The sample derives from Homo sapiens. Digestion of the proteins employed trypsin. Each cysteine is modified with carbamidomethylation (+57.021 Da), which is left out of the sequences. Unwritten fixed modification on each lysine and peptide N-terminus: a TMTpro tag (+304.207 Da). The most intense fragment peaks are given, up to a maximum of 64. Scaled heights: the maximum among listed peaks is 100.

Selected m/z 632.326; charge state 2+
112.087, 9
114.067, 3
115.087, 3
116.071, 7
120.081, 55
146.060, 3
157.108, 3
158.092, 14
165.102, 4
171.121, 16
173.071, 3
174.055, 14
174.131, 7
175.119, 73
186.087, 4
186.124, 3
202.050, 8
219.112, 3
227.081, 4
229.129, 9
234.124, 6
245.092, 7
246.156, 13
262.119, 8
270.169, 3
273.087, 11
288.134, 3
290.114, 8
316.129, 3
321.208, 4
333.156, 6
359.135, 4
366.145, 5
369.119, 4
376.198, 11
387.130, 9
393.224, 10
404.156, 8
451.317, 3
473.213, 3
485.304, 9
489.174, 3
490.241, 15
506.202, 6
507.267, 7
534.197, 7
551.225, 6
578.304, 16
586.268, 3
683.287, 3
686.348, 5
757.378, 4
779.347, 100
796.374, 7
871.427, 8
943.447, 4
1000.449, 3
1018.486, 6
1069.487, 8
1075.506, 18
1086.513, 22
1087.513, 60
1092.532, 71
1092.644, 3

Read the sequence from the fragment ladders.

For the precursor at m/z 632.326 in charge state 2+, the neutral mass is 1262.637 Da.

y fragments, read from the C-terminus, starting with one water and one proton (19.018):
y1 175.119: +156.101 = R
y2 246.156: +71.037 = A
y3 393.224: +147.068 = F
y4 507.267: +114.043 = N
y5 578.304: +71.037 = A
y ion 796.374: +218.070 = a mass that would fit A + M(+15.99), or M + S
Beyond the last y ion, up to the whole peptide (MH+): 467.27 = Y with the terminal +304.21

b series, read from the N-terminus, beginning at a proton (1.007):
b ion 686.348: +685.341 = residues left unassigned
b ion 757.378: +71.030 = A
b ion 871.427: +114.049 = N
b ion 1018.486: +147.059 = F
From the end of the b ladder to the whole peptide (MH+, less water): 227.15 = a mass that would fit A + R

What the steps support is Y<218.070>ANFAR; they leave the rest open.

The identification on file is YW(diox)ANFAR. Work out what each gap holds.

W(diox) weighs 218.069, for the gap of 218.070.
Total: 1262.637 Da calculated, 1262.637 Da from the precursor.

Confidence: 90%
Fragment ions: 175.119 [y1 +R]; 246.156 [y2 +A]; 393.224 [y3 +F]; 507.267 [y4 +N]; 578.304 [y5 +A]; 796.374 [y6 +W(diox)]; 686.348 [b2 +YW(diox)]; 757.378 [b3 +A]; 871.427 [b4 +N]; 1018.486 [b5 +F]; 157.108 [y1-H2O]; 158.092 [y1-NH3]; 229.129 [y2-NH3]; 376.198 [y3-NH3]; 490.241 [y4-NH3]; 779.347 [y6-NH3]; 186.087 [int. AN]; 219.112 [int. FA]; 234.124 [int. NF-CO]; 262.119 [int. NF]; 290.114 [int. W(diox)A]; 333.156 [int. ANF]; 404.156 [int. W(diox)AN]; 551.225 [int. W(diox)ANF]; 112.087 [R-NH3 immonium]; 120.081 [F immonium]